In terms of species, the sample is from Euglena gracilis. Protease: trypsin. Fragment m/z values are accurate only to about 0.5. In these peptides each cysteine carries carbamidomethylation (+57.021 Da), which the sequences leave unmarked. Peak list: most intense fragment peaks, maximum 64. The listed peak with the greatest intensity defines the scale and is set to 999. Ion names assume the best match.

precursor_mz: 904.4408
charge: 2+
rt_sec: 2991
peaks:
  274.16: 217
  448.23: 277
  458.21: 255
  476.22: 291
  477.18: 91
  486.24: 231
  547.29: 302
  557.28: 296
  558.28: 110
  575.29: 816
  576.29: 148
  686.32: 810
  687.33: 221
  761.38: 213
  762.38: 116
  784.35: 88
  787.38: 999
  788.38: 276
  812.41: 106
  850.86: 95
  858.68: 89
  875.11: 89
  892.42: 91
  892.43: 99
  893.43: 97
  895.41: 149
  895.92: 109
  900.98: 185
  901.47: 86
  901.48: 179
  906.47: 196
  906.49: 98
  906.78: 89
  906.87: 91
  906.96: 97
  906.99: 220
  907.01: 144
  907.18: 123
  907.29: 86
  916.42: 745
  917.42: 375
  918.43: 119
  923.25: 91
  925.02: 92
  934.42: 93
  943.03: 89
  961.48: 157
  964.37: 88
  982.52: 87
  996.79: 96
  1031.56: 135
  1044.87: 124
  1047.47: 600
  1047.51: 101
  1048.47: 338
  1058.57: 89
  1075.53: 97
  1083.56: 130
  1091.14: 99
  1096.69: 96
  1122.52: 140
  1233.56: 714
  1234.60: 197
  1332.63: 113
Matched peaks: 274.16 = y2; 686.32 = y6; 787.38 = y7; 916.42 = y8; 1047.47 = y9; 1233.56 = y10; 1332.63 = y11; 476.22 = b5; 575.29 = b6; 761.38 = b7; 892.43 = b8; 1122.52 = b10; 458.21 = b5-18; 557.28 = b6-18; 448.23 = a5; 547.29 = a6; 895.41 = parent-18^2; 477.18 = b5 iso1; 558.28 = b6-18 iso1; 576.29 = b6 iso1; 687.33 = y6 iso1; 762.38 = b7 iso1; 788.38 = y7 iso1; 917.42 = y8 iso1; 1234.60 = y10 iso1
Best candidate: GLASFVWMETPDAEVR
Confidence: confident, 99%
Mods: none | Calculated monoisotopic mass: 1806.8611 Da | Precursor error: +3.3 ppm | Explained intensity: 65% | Backbone bonds with an ion: 7 of 15 | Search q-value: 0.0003 | Source protein: malate synthase (MS-ICL, Q8LPA6) | Position in protein: 891-906 | Neutral mass: 1806.867 Da